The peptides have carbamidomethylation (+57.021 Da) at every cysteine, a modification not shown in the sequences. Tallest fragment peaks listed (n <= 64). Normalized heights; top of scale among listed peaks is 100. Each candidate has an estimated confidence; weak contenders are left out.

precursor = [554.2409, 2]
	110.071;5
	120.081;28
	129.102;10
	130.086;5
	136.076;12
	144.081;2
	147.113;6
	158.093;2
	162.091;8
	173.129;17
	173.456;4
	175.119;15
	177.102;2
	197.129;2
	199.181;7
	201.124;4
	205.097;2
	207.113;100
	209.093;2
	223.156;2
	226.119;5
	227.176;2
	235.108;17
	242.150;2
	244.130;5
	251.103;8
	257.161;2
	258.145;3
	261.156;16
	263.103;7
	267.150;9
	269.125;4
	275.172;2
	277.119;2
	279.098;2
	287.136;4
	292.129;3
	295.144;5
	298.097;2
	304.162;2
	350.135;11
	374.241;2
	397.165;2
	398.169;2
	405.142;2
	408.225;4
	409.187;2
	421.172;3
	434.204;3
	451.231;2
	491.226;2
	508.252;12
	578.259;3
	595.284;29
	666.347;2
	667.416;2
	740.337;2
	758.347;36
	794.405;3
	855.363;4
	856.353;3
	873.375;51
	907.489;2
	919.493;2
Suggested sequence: SFDYSGFER
Confidence: 0.99
Mods: none
Chemical formula: C50H66N12O17
Monoisotopic mass: 1106.4669 Da
Precursor mass error: +0.3 ppm
Bonds covered: 7 of 8
From protein: 7TM-HD extracellular (HMPREF0397_0582, D5RBJ7)
Residues whose order the peaks leave open: S1-F2
Matched peaks: 175.119 -> y1; 304.162 -> y2; 451.231 -> y3; 508.252 -> y4; 595.284 -> y5; 758.347 -> y6; 873.375 -> y7; 235.108 -> b2; 350.135 -> b3; 158.093 -> y1-17; 287.136 -> y2-17; 434.204 -> y3-17; 491.226 -> y4-17; 578.259 -> y5-17; 740.337 -> y6-18; 855.363 -> y7-18; 856.353 -> y7-17; 207.113 -> a2; 177.102 -> int. GF-28; 205.097 -> int. GF; 251.103 -> int. YS; 263.103 -> int. FD; 277.119 -> int. FE; 279.098 -> int. DY; 292.129 -> int. SGF; 421.172 -> int. SGFE; 120.081 -> Imm-F; 136.076 -> Imm-Y

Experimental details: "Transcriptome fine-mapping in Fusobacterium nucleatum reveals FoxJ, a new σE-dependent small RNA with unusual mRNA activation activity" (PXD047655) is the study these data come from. This one is from Fusobacterium nucleatum subsp. nucleatum ATCC 23726. The sample: strain: ATCC 23726; material: cells; genome: NZ_CP028109.1. Digestion: trypsin. Which instrument and fragmentation? Orbitrap Fusion and HCD.